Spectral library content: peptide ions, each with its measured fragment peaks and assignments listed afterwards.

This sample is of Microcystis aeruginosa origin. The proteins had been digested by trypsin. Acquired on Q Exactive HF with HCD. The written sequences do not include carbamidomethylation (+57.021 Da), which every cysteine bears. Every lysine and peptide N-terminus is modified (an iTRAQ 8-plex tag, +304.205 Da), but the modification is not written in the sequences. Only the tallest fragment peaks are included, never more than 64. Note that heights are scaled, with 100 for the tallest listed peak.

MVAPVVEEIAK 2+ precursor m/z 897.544
[139.09,15%],[141.09,29%],[141.10,7%],[143.10,46%],[145.10,27%],
[145.11,29%],[147.11,33%],[149.12,14%],[157.10,4%],[159.10,7%],
[161.11,11%],[163.10,4%],[163.11,10%],[165.12,4%],[183.15,11%],
[188.11,5%],[197.13,5%],[201.18,63%],[203.18,29%],[205.19,14%],
[211.14,11%],[219.19,38%],[221.19,15%],[223.20,8%],[259.09,12%],
[296.20,4%],[304.23,18%],[305.21,47%] = cleaved tag,[324.23,8%],[376.28,24%],
[390.30,4%],[395.27,11%],[404.28,100%],[408.25,10%] = a1,[418.29,24%],
[436.25,55%] = b1,[437.25,12%],[451.32,30%] = y1,[507.32,10%] = a2,[508.34,36%],
[522.35,12%] = y2,[535.32,33%] = b2,[548.37,24%],[554.28,6%],[578.36,4%] = a3,
[581.36,5%],[606.35,29%] = b3,[623.36,6%],[635.44,5%] = y3,[695.40,22%],
[781.44,6%],[802.48,10%] = b5,[808.48,9%],[809.49,9%],[882.48,10%],
[901.54,5%] = b6,[984.60,7%],[985.60,12%],[1159.63,4%] = b8,[1188.70,7%] = y8,
[1259.75,4%] = y9,[1389.82,8%],[1390.83,9%],[1489.86,9%]
Confidence: probable